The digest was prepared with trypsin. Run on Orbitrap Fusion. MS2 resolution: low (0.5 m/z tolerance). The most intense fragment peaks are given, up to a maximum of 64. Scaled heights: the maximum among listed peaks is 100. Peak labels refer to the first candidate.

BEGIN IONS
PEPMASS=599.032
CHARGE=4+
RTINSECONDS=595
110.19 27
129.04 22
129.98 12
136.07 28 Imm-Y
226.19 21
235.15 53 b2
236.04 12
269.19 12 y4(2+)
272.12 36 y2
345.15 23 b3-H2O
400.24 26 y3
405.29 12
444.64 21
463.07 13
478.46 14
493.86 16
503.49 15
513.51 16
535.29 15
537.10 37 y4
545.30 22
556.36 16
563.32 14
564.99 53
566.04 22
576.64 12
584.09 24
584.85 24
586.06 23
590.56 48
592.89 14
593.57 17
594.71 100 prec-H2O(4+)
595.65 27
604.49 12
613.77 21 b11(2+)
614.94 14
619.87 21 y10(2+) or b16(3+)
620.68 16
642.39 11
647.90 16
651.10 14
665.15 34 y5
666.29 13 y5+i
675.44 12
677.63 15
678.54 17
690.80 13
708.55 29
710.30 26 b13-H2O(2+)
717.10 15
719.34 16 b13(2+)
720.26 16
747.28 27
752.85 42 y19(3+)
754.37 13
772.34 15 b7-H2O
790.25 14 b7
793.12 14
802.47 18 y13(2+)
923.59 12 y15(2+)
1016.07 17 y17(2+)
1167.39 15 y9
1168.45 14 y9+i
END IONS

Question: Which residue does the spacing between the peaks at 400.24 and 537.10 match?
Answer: The residue mass of histidine (H) is 137.06, which matches the gap of 136.86.

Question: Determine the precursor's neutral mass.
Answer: A neutral mass of 2392.099 Da follows from (m/z − 1.00728) × 4.

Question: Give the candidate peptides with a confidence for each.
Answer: HPQGQNQPHMAPNYQQHQPR
Chance of being right: 0.99

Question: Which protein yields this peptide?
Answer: La-related protein Larp4B (Larp4B, Q9I7T7, Drosophila melanogaster), residues 1182 to 1201.

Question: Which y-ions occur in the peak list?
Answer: y2, y3, y4, y5, y9, y13, y15, y17 and y19.

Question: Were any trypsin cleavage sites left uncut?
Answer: Zero missed sites.

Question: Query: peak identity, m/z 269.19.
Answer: It is y4(2+) at m/z 269.19: the last 4 residues (HQPR), charge 2+.